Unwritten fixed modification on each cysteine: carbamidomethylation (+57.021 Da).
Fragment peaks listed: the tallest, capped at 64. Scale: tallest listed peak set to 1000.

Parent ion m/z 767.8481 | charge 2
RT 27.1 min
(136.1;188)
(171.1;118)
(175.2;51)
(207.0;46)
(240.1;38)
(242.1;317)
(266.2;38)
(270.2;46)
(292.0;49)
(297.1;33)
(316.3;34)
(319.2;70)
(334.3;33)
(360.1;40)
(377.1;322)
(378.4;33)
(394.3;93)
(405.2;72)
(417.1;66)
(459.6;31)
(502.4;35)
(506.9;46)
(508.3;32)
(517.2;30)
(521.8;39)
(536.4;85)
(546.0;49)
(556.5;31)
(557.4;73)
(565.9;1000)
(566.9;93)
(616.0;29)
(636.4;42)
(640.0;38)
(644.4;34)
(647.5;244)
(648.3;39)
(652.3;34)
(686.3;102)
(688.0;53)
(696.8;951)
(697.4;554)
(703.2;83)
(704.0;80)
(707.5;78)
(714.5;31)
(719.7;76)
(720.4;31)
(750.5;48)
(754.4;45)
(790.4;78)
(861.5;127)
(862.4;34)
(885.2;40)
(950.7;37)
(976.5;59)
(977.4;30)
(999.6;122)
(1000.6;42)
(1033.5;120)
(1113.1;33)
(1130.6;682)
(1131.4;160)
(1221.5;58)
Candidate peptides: {"LGAYPGDASGNDNQR": "99%"}
Chemical formula: C62H95N21O25
Mass error: +0.6 ppm
Explained intensity: 52%
Cleavages seen: 10 of 14
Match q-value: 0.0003
Order not fixed by the main ion series: L1-G2, G10-D12, N13-Q14
Peak labels: 565.9 (y11(2+)) | 1130.6 (y11) | 377.1 (a4) | 242.1 (b3) | 647.5 (y12(2+)) | 136.1 (Y immonium) | 1131.4 (y11 M+1) | 861.5 (y8) | 1033.5 (y10) | 171.1 (b2) | 686.3 (y6-NH3) | 703.2 (y6) | 790.4 (y7) | 405.2 (b4) | 417.1 (y3) | 976.5 (y9) | 175.2 (y1) | 502.4 (b5) | 862.4 (y8 M+1) | 977.4 (y9 M+1)

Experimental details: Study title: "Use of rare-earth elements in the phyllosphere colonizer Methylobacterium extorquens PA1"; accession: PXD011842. The sample comes from Methylorubrum extorquens PA1. The sample: strain: PA1; material: bacterial cells. The proteins were cleaved with trypsin. Instrument: Orbitrap Fusion, HCD. Fragment masses are of low resolution, good to about 0.5 m/z.